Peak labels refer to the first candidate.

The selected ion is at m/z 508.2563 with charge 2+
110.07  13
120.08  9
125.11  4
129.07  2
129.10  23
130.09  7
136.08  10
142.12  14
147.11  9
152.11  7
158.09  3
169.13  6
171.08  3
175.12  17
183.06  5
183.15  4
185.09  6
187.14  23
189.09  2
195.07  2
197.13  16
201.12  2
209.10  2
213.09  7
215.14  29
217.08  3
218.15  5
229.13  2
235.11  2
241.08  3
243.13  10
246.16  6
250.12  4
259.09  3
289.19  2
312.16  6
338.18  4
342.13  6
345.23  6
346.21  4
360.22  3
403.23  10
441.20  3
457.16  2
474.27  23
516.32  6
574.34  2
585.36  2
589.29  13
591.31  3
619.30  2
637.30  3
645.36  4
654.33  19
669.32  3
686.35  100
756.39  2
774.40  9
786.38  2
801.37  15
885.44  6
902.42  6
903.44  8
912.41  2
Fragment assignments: {"y1": 175.12, "y2": 246.16, "y3": 345.23, "y4": 474.27, "y5": 589.29, "y6": 686.35, "y7": 801.37, "y8": 902.42, "b2": 215.14, "y1-NH3": 158.09, "y2-NH3": 229.13, "y6-NH3": 669.32, "b2-H2O": 197.13, "b3-H2O": 312.16, "a2": 187.14, "internal DP-CO": 185.09, "internal TD-CO": 189.09, "internal DP": 213.09, "internal TD": 217.08, "internal PDE": 342.13, "internal PDEV": 441.20, "internal DPDE": 457.16}
Best match: LTDPDEVAR, probability 99%
Mods: none
Theoretical neutral mass: 1014.4982 Da
Precursor error: -0.1 ppm
Share of listed intensity explained: 55%
Bond coverage: 8 of 8
Precursor neutral mass: 1014.498 Da
Order not shown by the fragments: none

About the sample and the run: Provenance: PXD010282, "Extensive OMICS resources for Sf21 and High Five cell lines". The study's record names Spodoptera frugiperda and Trichoplusia ni. The sample: strain: Sf21; material: cells; extract: tryptic peptides, high pH reversed-phase prefractionated; method: MaxQuant Andromeda peak list, HCD FTMS. Protein digestion was performed with trypsin. The software merged each recognised isotope cluster into one peak at charge 1.